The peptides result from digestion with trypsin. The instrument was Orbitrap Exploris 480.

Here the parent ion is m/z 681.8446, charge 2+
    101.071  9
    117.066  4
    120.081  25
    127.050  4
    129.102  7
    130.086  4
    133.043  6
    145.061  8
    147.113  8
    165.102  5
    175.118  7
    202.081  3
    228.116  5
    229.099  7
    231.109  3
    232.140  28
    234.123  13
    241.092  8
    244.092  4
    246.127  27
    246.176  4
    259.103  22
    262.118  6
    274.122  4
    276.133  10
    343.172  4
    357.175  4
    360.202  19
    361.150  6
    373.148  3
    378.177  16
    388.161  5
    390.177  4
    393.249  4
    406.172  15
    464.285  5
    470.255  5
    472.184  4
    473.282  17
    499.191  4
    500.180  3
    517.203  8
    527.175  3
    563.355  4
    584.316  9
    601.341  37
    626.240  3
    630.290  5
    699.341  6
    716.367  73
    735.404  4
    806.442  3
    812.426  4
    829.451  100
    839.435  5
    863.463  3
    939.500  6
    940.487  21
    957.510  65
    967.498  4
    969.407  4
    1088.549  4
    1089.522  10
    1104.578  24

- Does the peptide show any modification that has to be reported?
  No, none to report.

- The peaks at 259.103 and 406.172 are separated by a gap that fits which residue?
  The spacing of 147.069 matches phenylalanine (F), whose residue mass is 147.068.

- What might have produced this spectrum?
  GSNFQLDQLQGR
Probability: 0.99
Other possibilities: nothing close

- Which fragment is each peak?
  829.451 y7+; 716.367 y6+; 957.510 y8+; 601.341 y5+; 232.140 y2+; 120.081 imm. F; 1104.578 y9+; 259.103 b3+; 940.487 y8-NH3+; 360.202 y3+; 473.282 y4+; 378.177 a4+; 406.172 b4+; 234.123 NF-CO internal; 276.133 FQ internal; 584.316 y5-NH3+; 101.071 imm. Q; 517.203 b5-NH3+; 145.061 b2+; 241.092 b3-H2O+; 175.118 y1+; 939.500 y8-H2O+; 262.118 NF internal; 699.341 y6-NH3+; 470.255 y8-H2O++; 630.290 b6-NH3+; 388.161 b4-H2O+; 390.177 NFQ internal; 812.426 y7-NH3+; 357.175 QLD internal; 117.066 a2+; 343.172 y3-NH3+; 127.050 b2-H2O+; 244.092 DQ internal; 231.109 a3+; 202.081 SN internal

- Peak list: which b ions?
  b2, b3 and b4.

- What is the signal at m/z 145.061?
  The ion at m/z 145.061 is b2+, corresponding to the first 2 residues (GS), charge 1+.

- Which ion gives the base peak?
  For m/z 829.451, the assignment is y7+: the last 7 residues (LDQLQGR), charge 1+.

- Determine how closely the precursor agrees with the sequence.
  Calculated m/z: 681.8417; error: +4.3 ppm.